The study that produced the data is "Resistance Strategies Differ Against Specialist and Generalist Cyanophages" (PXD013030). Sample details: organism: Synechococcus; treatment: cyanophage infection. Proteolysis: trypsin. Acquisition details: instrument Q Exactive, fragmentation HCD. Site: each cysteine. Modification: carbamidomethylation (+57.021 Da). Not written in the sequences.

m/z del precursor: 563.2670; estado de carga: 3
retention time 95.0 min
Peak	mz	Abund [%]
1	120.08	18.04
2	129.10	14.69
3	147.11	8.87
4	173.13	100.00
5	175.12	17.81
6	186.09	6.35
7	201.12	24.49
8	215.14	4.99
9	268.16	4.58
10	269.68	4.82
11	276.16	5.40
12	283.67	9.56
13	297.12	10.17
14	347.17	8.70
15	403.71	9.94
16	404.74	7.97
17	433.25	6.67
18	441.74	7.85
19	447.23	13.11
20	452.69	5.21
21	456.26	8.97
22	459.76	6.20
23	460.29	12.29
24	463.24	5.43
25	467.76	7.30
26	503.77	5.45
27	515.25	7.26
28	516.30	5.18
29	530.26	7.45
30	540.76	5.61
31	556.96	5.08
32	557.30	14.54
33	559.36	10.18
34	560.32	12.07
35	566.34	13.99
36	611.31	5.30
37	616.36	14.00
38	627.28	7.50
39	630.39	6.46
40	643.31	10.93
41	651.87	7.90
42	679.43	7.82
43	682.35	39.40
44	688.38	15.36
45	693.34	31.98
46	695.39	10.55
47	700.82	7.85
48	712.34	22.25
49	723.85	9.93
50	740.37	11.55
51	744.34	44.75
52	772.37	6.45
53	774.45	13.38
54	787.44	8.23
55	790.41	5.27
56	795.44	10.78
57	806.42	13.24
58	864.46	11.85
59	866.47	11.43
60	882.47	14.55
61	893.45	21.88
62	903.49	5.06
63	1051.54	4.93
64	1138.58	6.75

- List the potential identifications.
  SLSDM[Oxidation]SGQSFDKIEK (confidence 99%)

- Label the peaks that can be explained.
  a(2) at 173.13, y(13)^2 at 744.34, b(2) at 201.12, y(13)-CH4SO^2 at 712.34, imm(F) at 120.08, y(1)-H2O at 129.10, y(7) at 866.47, y(11)^2 at 643.31, y(1) at 147.11, y(12)^2 at 700.82, y(10) at 1138.58, y(2) at 276.16, y(11)-CH4SO^2 at 611.31, y(9) at 1051.54
Likely co-fragmented peptide: LRDAPELSLETCKR/3 at m/z 563.30, with y(1) at 175.12, b(4) at 456.26, y(3) at 463.24, b(6) at 682.35, y(5) at 693.34, b(7) at 795.44, y(6) at 806.42, b(8) at 882.47, y(7) at 893.45